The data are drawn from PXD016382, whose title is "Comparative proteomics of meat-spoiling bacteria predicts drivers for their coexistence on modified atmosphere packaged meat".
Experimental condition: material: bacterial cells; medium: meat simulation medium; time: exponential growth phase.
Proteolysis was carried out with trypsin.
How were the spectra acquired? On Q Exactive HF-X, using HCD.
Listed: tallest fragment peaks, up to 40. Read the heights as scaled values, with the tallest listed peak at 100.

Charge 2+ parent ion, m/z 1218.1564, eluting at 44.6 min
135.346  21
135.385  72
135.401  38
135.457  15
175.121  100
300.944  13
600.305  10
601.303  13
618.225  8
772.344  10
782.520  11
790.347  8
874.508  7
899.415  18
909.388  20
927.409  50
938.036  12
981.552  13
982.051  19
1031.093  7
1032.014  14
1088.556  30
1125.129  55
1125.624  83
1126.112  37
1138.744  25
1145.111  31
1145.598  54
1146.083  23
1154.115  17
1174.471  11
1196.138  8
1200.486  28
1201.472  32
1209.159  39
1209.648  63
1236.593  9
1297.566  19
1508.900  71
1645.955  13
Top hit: ADGMVSGATHPTGDTVRPALQIIK - highly likely
Modified residues: none; Molecular formula: C104H175N31O34S; Calculated mass: 2434.2638 Da; Mass error: +14.1 ppm; Matched intensity: 53%; Bonds covered: 11 of 23; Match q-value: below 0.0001; Measured neutral mass: 2434.298 Da; Residues the ladder does not order: A1-D2, G3-M4, G7-T9, P11-D14, T15-R17, P18-Q21
Fragment assignments:
782.520 → y(7)
1138.744 → y(10)
1508.900 → y(14)
1645.955 → y(15)
938.036 → y(18)^2
981.552 → y(19)^2
1031.093 → y(20)^2
1125.129 → y(22)^2
790.347 → b(9)
927.409 → b(10)
1297.566 → b(14)
1032.014 → b(21)^2
1088.556 → b(22)^2
1145.111 → b(23)^2
772.344 → b(9)-H2O
899.415 → a(10)
1209.159 → p-H2O^2
1209.648 → p-NH3^2
982.051 → y(19)^2 13C
1125.624 → y(22)^2 13C